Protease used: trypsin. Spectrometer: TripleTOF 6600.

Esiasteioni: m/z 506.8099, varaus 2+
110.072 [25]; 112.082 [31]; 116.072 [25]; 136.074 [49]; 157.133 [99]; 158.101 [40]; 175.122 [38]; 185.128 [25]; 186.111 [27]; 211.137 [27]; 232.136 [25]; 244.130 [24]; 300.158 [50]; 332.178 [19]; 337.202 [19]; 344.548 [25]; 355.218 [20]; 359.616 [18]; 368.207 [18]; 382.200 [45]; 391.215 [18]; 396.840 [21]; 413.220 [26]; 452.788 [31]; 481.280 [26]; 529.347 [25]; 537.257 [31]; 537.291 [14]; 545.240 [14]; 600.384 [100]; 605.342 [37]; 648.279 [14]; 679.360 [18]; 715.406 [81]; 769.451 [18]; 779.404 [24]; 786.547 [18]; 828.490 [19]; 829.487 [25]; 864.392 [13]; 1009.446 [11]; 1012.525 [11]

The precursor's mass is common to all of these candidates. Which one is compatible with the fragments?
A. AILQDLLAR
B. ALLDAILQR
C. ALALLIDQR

Option B: ALLDAILQR.

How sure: 99%
Fragment ions: y1 = 175.122, y4 = 529.347, y5 = 600.384, y6 = 715.406, y7 = 828.490, b2 = 185.128, a2 = 157.133